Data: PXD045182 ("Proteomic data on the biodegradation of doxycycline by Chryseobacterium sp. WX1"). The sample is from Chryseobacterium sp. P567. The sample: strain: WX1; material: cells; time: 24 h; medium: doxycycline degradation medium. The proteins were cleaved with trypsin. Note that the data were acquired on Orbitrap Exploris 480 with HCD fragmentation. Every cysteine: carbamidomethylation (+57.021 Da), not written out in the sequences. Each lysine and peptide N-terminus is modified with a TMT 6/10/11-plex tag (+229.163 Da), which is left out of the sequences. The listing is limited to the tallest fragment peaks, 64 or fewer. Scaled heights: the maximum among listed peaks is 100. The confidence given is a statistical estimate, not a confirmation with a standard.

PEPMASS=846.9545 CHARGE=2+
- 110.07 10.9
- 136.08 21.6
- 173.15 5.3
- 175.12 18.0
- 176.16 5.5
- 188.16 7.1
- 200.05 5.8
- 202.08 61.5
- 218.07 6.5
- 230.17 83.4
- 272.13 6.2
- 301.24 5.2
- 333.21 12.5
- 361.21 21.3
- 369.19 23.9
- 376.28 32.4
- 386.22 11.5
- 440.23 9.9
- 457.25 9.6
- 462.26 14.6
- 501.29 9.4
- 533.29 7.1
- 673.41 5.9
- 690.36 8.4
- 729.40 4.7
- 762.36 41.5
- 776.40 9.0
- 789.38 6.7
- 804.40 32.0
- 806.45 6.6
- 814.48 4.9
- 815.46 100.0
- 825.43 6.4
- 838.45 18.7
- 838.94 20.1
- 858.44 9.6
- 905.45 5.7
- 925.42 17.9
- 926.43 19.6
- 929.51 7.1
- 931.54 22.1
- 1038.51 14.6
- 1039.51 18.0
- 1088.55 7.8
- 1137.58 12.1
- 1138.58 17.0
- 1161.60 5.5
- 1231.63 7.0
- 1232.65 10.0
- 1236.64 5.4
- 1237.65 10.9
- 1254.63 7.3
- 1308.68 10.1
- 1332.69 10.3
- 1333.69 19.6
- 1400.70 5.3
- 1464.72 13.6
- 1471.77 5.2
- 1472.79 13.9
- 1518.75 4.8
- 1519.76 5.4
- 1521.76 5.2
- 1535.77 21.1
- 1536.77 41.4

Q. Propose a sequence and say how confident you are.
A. MTANDYIVVAPNR - very strong

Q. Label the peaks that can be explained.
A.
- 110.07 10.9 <n/a>
- 136.08 21.6 <imm Y>
- 173.15 5.3 <n/a>
- 175.12 18.0 <y1>
- 176.16 5.5 <n/a>
- 188.16 7.1 <n/a>
- 200.05 5.8 <n/a>
- 202.08 61.5 <n/a>
- 218.07 6.5 <n/a>
- 230.17 83.4 <intact tag>
- 272.13 6.2 <y2-17>
- 301.24 5.2 <n/a>
- 333.21 12.5 <a1>
- 361.21 21.3 <b1>
- 369.19 23.9 <y3-17>
- 376.28 32.4 <n/a>
- 386.22 11.5 <y3>
- 440.23 9.9 <y4-17>
- 457.25 9.6 <y4>
- 462.26 14.6 <b2>
- 501.29 9.4 <n/a>
- 533.29 7.1 <b3>
- 673.41 5.9 <n/a>
- 690.36 8.4 <n/a>
- 729.40 4.7 <n/a>
- 762.36 41.5 <b5>
- 776.40 9.0 <n/a>
- 789.38 6.7 <n/a>
- 804.40 32.0 <n/a>
- 806.45 6.6 <n/a>
- 814.48 4.9 <n/a>
- 815.46 100.0 <n/a>
- 825.43 6.4 <n/a>
- 838.45 18.7 <prec-17(2+)>
- 838.94 20.1 <n/a>
- 858.44 9.6 <n/a>
- 905.45 5.7 <n/a>
- 925.42 17.9 <b6>
- 926.43 19.6 <b6 M+1>
- 929.51 7.1 <n/a>
- 931.54 22.1 <y8>
- 1038.51 14.6 <b7>
- 1039.51 18.0 <b7 M+1>
- 1088.55 7.8 <n/a>
- 1137.58 12.1 <b8>
- 1138.58 17.0 <b8 M+1>
- 1161.60 5.5 <n/a>
- 1231.63 7.0 <y11>
- 1232.65 10.0 <n/a>
- 1236.64 5.4 <b9>
- 1237.65 10.9 <n/a>
- 1254.63 7.3 <n/a>
- 1308.68 10.1 <n/a>
- 1332.69 10.3 <y12>
- 1333.69 19.6 <n/a>
- 1400.70 5.3 <n/a>
- 1464.72 13.6 <n/a>
- 1471.77 5.2 <n/a>
- 1472.79 13.9 <n/a>
- 1518.75 4.8 <n/a>
- 1519.76 5.4 <n/a>
- 1521.76 5.2 <n/a>
- 1535.77 21.1 <n/a>
- 1536.77 41.4 <n/a>

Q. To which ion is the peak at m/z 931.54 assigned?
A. The peak at m/z 931.54 comes from y8, that is, the last 8 residues (YIVVAPNR), charge 1+.

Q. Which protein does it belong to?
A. S9 family peptidase (EG352_08480, A0AAD0YT61, Chryseobacterium indologenes), residues 465 to 477 (shared; other genes: 1).

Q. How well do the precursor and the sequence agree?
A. The computed m/z is 846.9507; the error is therefore +4.5 ppm.

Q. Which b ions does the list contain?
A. b1, b2, b3, b5, b6, b7, b8 and b9.